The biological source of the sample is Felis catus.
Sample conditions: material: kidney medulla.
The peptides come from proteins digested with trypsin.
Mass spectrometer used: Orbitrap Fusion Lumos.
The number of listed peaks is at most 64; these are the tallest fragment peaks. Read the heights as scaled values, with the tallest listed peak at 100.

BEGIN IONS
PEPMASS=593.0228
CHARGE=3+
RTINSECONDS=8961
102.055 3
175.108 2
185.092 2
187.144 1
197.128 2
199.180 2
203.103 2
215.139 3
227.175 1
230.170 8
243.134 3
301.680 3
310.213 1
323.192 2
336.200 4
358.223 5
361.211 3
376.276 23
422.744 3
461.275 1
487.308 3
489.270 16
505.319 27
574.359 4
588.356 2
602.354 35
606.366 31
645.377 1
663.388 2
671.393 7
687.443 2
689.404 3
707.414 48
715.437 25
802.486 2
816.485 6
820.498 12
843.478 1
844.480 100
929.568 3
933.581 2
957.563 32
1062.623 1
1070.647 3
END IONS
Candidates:
* (+229.16)-MQLLEIITTEK(+229.16) | near certain
Modifications: a TMT 6/10/11-plex tag on the N-terminus and a TMT 6/10/11-plex tag on K11 | Error: -0.4 ppm | Matched intensity: 93% | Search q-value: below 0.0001 | Source protein: enoyl-CoA hydratase (HADHA, A0ABI7XMS2) | Position in protein: 506-516 | Observed mass: 1776.047 Da | Residues the ladder does not order: none
Peak identities: 376.276 -> y1 +K(+229.16) | 505.319 -> y2 +E | 606.366 -> y3 +T | 707.414 -> y4 +T | 820.498 -> y5 +I | 933.581 -> y6 +I | 1062.623 -> y7 +E | 588.356 -> y8++ +L | 361.211 -> b1 +(+229.16)-M | 489.270 -> b2 +Q | 602.354 -> b3 +L | 715.437 -> b4 +L | 844.480 -> b5 +E | 957.563 -> b6 +I | 1070.647 -> b7 +I | 487.308 -> y2-H2O | 689.404 -> y4-H2O | 802.486 -> y5-H2O | 461.275 -> a2 | 574.359 -> a3 | 687.443 -> a4 | 816.485 -> a5 | 929.568 -> a6 | 175.108 -> internal TT-CO | 185.092 -> internal TT-H2O | 187.144 -> internal IT-CO | 197.128 -> internal IT-H2O | 199.180 -> internal LL-CO | 203.103 -> internal TT | 215.139 -> internal IT | 227.175 -> internal LL | 243.134 -> internal LE | 102.055 -> immonium E | 230.170 -> whole tag